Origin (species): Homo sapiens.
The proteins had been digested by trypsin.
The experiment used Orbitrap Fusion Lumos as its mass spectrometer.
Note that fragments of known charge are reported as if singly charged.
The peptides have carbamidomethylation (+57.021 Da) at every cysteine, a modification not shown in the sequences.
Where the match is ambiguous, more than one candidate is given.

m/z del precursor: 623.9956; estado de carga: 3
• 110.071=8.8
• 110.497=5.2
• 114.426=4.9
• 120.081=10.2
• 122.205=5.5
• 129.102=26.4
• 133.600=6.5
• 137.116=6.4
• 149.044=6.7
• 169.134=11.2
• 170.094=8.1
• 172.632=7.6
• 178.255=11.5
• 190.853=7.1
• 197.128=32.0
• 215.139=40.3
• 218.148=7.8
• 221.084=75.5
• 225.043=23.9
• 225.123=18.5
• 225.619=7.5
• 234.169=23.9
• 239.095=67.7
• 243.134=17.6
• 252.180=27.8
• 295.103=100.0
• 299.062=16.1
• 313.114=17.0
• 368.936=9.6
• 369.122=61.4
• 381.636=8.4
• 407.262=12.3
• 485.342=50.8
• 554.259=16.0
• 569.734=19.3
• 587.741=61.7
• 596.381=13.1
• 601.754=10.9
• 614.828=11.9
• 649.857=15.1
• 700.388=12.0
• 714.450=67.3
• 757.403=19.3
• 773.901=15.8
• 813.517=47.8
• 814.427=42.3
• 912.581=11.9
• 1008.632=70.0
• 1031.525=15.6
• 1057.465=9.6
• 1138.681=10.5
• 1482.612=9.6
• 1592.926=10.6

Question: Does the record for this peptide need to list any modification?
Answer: Yes, a heavy SILAC label on K14 and a heavy SILAC label on K16.

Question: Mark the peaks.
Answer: 252.18 -> y2; 485.34 -> y4; 714.45 -> y6; 813.52 -> y7; 407.26 -> y7++; 912.58 -> y8; 1138.68 -> y10; 649.86 -> y11++; 700.39 -> y12++; 757.40 -> y13++; 814.43 -> y14++; 243.13 -> b2; 1057.47 -> b9; 137.12 -> y1-H2O; 234.17 -> y2-H2O; 225.12 -> b2-H2O; 554.26 -> b5-H2O; 215.14 -> a2

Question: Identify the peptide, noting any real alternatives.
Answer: ELNNTCEPVVTQPK(+8)PK(+8) - 99%

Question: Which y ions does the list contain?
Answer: y2, y4, y6, y7, y8, y10, y11, y12, y13 and y14.

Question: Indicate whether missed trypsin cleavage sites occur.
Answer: Zero.

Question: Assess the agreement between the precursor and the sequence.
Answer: The m/z should be 623.9952 in theory, so the error is +0.7 ppm.

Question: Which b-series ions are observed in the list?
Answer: b2 and b9.